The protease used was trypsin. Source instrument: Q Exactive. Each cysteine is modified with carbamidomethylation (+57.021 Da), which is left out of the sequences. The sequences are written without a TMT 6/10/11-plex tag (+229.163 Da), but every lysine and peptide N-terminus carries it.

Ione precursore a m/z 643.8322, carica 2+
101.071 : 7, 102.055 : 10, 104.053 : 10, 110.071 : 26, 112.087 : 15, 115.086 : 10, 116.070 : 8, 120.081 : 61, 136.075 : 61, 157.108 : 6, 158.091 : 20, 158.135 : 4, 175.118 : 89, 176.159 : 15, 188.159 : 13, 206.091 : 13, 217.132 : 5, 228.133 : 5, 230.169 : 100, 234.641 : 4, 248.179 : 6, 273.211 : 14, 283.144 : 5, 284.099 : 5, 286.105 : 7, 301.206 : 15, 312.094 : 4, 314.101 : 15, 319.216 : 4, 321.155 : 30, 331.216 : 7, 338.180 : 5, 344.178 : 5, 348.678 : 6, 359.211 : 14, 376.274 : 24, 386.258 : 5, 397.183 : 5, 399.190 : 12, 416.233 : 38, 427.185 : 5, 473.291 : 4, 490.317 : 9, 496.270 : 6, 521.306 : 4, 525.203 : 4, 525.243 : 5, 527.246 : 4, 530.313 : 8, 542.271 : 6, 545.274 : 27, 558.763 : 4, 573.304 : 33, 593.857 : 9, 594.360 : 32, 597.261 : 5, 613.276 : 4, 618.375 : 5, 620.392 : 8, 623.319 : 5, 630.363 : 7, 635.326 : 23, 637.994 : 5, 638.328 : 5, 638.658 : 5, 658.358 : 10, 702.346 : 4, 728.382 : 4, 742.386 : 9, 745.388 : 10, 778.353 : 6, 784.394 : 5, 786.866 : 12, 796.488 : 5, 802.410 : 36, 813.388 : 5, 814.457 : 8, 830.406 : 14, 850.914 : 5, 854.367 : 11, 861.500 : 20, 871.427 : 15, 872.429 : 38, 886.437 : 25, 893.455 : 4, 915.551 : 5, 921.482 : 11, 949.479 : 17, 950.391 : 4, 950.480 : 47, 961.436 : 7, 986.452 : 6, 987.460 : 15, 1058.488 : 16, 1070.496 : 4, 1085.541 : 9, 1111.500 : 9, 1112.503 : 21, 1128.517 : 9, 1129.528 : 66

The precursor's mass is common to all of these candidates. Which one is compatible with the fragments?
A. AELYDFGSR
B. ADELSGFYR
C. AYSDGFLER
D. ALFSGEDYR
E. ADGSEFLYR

Selected: B, ADELSGFYR.

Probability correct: 99%
Peaks accounted for: 175.118 [y1 +R], 338.180 [y2 +Y], 542.271 [y4 +GF], 742.386 [y6 +LS], 871.427 [y7 +E], 986.452 [y8 +D], 301.206 [b1 +A], 416.233 [b2 +D], 545.274 [b3 +E], 658.358 [b4 +L], 745.388 [b5 +S], 802.410 [b6 +G], 949.479 [b7 +F], 157.108 [y1-18], 158.091 [y1-17], 321.155 [y2-17], 525.243 [y4-17], 784.394 [b6-18], 273.211 [a1], 630.363 [a4], 921.482 [a7], 102.055 [Imm-E], 112.087 [Imm-R-17], 120.081 [Imm-F], 136.075 [Imm-Y], 230.169 [intact tag]